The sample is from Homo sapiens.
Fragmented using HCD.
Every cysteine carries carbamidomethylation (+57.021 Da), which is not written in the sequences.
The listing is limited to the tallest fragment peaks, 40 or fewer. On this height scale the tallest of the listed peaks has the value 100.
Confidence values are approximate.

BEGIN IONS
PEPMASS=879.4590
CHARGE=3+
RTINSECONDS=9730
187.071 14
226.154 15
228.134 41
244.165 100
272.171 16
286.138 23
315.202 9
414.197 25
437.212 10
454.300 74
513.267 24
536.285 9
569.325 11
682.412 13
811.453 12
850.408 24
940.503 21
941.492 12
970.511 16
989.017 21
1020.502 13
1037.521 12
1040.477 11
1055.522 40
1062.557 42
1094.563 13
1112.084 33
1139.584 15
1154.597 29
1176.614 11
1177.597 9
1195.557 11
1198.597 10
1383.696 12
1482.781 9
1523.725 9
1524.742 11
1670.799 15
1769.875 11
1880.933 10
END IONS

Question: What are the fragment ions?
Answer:
m/z 244.17: y2+
m/z 454.30: y4+
m/z 569.33: y5+
m/z 682.41: y6+
m/z 811.45: y7+
m/z 940.50: y8+
m/z 1055.52: y9+
m/z 1154.60: y10+
m/z 989.02: y17++
m/z 1062.56: y18++
m/z 1112.08: y19++
m/z 187.07: b2+
m/z 286.14: b3+
m/z 414.20: b4+
m/z 513.27: b5+
m/z 1139.58: b10+
m/z 1383.70: b12+
m/z 1482.78: b13+
m/z 226.15: y2-H2O+
m/z 1037.52: y9-H2O+
m/z 228.13: internal VQ

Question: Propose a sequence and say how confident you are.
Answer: {"ADVQVFPRPEPFVVDEEIDPIPK": "99%"}